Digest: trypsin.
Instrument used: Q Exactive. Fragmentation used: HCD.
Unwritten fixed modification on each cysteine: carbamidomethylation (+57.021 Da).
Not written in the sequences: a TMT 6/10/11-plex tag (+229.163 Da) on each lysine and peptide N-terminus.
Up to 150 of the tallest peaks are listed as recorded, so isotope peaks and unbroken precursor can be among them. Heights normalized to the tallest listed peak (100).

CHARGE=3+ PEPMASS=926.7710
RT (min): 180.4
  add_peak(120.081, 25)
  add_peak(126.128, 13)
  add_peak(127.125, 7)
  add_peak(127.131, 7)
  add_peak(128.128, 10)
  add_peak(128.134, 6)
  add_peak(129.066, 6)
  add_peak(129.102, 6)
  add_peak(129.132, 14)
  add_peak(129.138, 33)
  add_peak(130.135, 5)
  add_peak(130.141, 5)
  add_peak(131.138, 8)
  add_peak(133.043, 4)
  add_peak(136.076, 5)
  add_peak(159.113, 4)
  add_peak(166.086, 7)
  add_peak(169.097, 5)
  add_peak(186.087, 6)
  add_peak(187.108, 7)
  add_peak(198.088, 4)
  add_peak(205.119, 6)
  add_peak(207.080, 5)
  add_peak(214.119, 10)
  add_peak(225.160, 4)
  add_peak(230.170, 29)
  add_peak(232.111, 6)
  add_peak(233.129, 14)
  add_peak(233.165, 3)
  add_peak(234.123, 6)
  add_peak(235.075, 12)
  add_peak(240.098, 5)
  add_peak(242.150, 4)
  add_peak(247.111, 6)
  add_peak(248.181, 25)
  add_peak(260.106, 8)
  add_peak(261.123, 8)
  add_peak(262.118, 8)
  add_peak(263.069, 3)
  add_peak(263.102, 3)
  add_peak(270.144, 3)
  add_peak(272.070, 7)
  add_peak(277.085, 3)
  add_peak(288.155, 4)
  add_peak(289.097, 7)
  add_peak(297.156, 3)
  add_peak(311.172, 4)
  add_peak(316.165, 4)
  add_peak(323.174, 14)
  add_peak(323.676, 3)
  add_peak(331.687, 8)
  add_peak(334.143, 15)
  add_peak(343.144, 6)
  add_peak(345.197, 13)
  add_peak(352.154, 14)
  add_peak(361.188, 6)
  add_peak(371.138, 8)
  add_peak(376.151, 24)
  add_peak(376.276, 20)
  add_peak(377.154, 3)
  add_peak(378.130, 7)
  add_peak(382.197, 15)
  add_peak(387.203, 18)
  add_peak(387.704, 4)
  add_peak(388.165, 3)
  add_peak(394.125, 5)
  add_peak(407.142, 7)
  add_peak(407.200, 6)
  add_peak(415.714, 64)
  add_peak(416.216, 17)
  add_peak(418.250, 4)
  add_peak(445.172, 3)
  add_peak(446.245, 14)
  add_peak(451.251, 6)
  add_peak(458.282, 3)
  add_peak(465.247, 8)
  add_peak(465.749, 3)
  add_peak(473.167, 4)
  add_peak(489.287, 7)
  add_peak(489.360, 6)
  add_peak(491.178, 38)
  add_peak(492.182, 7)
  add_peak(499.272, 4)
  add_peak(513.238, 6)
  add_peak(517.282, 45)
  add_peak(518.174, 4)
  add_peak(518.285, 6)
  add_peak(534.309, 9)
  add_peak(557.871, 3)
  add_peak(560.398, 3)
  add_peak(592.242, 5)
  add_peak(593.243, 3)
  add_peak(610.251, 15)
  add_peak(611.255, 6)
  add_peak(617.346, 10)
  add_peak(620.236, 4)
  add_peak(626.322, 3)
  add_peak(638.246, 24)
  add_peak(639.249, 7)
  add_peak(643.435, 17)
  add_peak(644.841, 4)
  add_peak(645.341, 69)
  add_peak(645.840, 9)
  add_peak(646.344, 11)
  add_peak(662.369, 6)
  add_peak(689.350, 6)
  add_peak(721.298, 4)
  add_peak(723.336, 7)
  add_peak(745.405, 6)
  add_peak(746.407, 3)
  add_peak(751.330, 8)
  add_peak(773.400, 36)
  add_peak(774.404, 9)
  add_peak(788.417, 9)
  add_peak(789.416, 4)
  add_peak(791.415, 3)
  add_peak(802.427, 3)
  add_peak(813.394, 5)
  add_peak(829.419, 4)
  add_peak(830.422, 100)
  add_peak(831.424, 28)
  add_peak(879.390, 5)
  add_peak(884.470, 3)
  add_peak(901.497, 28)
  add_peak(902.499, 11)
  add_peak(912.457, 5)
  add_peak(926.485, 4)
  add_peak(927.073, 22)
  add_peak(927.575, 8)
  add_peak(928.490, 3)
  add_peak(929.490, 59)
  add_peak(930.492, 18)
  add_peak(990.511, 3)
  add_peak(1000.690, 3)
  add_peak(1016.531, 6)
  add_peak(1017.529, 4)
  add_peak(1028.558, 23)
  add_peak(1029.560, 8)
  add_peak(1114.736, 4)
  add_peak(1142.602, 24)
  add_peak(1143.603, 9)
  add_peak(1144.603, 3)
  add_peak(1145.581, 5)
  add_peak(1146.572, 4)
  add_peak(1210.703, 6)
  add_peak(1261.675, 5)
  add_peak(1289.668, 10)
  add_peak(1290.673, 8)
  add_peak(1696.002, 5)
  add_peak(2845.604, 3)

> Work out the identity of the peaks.
205.119 -> y2; 352.154 -> y3; 345.197 -> b1; 446.245 -> b2; 517.282 -> b3; 645.341 -> b4; 773.400 -> b5; 830.422 -> b6; 929.490 -> b7; 1028.558 -> b8; 1142.602 -> b9; 1289.668 -> b10; 187.108 -> y2-H2O; 288.155 -> y3-CH4SO; 334.143 -> y3-H2O; 721.298 -> y6-H2O; 499.272 -> b3-H2O; 813.394 -> b6-NH3; 912.457 -> b7-NH3; 418.250 -> a2; 489.287 -> a3; 617.346 -> a4; 745.405 -> a5; 802.427 -> a6; 901.497 -> a7; 1261.675 -> a10; 186.087 -> int(QG); 207.080 -> int(M(ox)S-CO); 214.119 -> int(VN); 232.111 -> int(CV-CO); 233.129 -> int(PY-CO); 234.123 -> int(NF-CO); 235.075 -> int(M(ox)S); 242.150 -> int(IQ); 247.111 -> int(VM(ox)); 260.106 -> int(CV); 261.123 -> int(PY); 262.118 -> int(NF); 263.102 -> int(DF); 289.097 -> int(QC); 361.188 -> int(VNF); 376.151 -> int(PYD); 378.130 -> int(DDF); 388.165 -> int(QCV); 394.125 -> int(YDD); 407.142 -> int(CVM(ox)); 491.178 -> int(PYDD); 638.246 -> int(PYDDF); 751.330 -> int(PYDDFI); 120.081 -> imm. F; 133.043 -> imm. C(cam); 136.076 -> imm. Y; 230.170 -> whole tag; 126.128 -> reporter ion; 127.125 -> reporter ion; 127.131 -> reporter ion; 128.128 -> reporter ion; 128.134 -> reporter ion; 129.132 -> reporter ion; 129.138 -> reporter ion; 130.135 -> reporter ion; 130.141 -> reporter ion; 131.138 -> reporter ion; 377.154 -> int(PYD) 13C; 492.182 -> int(PYDD) 13C; 518.285 -> b3 13C; 639.249 -> int(PYDDF) 13C; 646.344 -> b4 13C; 746.407 -> a5 13C; 774.404 -> b5 13C; 831.424 -> b6 13C; 902.499 -> a7 13C; 930.492 -> b7 13C; 1029.560 -> b8 13C; 1143.603 -> b9 13C; 1144.603 -> b9 13C2; 1290.673 -> b10 13C

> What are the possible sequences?
DTAQQGVVNFPYDDFIQCVM(ox)SV
Assignment confidence: almost certain, 99%

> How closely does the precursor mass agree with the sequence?
Calc. m/z 926.7699, error +1.2 ppm.

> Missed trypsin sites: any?
No site was missed.

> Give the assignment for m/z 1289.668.
The annotation at m/z 1289.668 is b10, which stands for the first 10 residues (DTAQQGVVNF), charge 1+.